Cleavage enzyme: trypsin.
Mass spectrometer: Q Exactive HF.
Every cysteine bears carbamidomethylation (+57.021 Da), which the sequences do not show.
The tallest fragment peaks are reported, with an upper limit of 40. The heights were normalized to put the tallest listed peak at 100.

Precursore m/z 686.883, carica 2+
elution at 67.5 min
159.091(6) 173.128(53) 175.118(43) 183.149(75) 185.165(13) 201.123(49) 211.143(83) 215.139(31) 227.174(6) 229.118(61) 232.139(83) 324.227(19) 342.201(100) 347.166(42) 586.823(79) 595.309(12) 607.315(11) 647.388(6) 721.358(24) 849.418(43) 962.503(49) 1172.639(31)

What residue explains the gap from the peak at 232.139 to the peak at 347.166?
The spacing comes out at 115.027. That corresponds to aspartate (D), residue mass 115.027.

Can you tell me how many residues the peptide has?
The peptide has 12 residues.

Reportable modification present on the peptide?
No, there is none to report.

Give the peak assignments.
{"175.118": "y1 +R", "232.139": "y2 +G", "347.166": "y3 +D", "607.315": "y5 +FI", "721.358": "y6 +N", "849.418": "y7 +Q", "962.503": "y8 +L", "1172.639": "y10 +PL", "586.823": "y10^2", "201.123": "b2 +SL", "173.128": "a2", "183.149": "internal LP-28", "211.143": "internal LP", "227.174": "internal LL", "229.118": "internal ID", "324.227": "internal LPL"}

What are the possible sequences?
SLPLLQNFIDGR, firm, 99%

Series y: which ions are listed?
y1, y2, y3, y5, y6, y7, y8 and y10.

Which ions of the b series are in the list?
b2.